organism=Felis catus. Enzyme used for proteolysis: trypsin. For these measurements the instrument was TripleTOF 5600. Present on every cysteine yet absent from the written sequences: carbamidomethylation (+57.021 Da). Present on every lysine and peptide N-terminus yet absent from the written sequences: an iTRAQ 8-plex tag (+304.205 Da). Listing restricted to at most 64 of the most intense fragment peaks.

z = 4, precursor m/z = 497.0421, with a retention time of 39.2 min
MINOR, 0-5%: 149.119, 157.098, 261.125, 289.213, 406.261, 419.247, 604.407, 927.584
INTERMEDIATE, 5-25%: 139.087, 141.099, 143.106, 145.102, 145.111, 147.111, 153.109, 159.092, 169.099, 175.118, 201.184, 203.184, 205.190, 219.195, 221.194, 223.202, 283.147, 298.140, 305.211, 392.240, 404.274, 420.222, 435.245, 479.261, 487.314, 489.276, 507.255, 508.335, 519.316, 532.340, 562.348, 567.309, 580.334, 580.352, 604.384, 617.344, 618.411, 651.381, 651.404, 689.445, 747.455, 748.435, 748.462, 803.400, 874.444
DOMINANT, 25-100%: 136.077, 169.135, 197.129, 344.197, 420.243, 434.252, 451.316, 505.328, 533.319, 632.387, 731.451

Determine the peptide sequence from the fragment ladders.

The precursor at m/z 497.0421, charge 4+, has a neutral mass of 1984.139 Da.

The y ladder begins at 19.018 (water plus a proton) and is read from the C-terminus:
y1 451.316: +432.298 = K(+304.21)
y2 580.352: +129.036 = E
y3 651.404: +71.052 = A
y4 748.462: +97.058 = P
Going from the last y ion to the whole peptide (MH+): 1236.68 = residues not identified by this step

The b series goes from the N-terminus, and its starting value is a proton (1.007):
b1 434.252: +433.245 = E with the terminal +304.21
b2 533.319: +99.067 = V
b3 632.387: +99.068 = V
b4 731.451: +99.064 = V
b6 927.584: +196.133 = tentatively P + V, order unknown

Between the cleavages of b 927.584 and y 748.462, by the precursor mass: 310.11 = tentatively M(+15.99) + Y, order unknown

So far the sequence reads EVVV{196.133}{310.11}PAEK, with masses in place of the unread parts.

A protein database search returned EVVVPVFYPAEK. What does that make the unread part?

196.133: PV, 196.121 by calculation
310.11: FY, 310.132 by calculation
The peptide's calculated mass is 1984.149 Da.

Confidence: 99%
Marked peaks:
451.316 y1
580.352 y2
651.404 y3
748.462 y4
434.252 b1
533.319 b2
632.387 b3
731.451 b4
927.584 b6
562.348 y2-H2O
406.261 a1
505.328 a2
604.407 a3
197.129 int VP
298.140 int PAE
344.197 int PVF
507.255 int PVFY
136.077 Y immonium
305.211 whole tag